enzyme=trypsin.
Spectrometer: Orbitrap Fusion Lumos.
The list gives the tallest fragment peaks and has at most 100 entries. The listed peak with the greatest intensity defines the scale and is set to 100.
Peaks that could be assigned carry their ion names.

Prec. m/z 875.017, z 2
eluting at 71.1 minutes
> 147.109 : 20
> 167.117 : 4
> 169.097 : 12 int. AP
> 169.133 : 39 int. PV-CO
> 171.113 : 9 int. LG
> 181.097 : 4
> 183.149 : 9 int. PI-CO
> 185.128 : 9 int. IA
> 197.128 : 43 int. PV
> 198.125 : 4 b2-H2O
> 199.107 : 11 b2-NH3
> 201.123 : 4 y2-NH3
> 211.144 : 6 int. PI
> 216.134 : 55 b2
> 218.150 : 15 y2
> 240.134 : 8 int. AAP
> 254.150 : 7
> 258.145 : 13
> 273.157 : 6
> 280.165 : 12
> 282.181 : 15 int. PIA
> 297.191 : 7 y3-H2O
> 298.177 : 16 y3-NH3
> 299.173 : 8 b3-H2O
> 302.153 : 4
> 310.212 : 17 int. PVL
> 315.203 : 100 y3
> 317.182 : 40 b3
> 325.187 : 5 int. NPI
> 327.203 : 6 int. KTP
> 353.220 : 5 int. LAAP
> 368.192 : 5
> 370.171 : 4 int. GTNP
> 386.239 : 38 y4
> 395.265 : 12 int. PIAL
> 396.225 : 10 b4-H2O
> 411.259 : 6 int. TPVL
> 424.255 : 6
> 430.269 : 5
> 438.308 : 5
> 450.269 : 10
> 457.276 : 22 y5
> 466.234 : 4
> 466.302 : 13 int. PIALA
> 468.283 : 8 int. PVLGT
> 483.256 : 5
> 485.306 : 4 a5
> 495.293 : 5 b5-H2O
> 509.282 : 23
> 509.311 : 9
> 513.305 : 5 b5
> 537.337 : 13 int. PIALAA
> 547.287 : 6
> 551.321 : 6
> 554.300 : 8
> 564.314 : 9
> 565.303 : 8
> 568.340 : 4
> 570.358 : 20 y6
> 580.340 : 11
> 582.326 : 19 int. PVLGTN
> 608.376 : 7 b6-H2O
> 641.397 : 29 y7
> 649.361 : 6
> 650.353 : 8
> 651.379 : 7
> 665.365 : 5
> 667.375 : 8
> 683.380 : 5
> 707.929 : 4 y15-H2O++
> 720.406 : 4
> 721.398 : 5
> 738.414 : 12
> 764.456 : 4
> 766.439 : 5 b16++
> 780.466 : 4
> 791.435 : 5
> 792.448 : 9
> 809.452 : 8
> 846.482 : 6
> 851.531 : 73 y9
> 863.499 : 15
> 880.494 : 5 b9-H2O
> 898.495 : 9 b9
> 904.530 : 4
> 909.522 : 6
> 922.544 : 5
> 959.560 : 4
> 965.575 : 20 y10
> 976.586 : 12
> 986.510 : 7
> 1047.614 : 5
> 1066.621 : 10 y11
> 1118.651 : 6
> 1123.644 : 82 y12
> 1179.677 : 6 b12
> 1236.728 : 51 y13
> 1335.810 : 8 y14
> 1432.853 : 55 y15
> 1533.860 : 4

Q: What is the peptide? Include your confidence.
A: {"SKTPVLGTNPIALAAPAK": "99%"}

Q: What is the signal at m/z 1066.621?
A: m/z 1066.621 corresponds to y11, i.e. the last 11 residues (TNPIALAAPAK), charge 1+.

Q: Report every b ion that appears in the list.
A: b2, b3, b5, b9, b12 and b16.

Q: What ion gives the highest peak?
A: The ion y3 accounts for m/z 315.203: the last 3 residues (PAK), charge 1+.

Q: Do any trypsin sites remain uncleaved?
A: Cleavage was missed after K2, for a total of 1.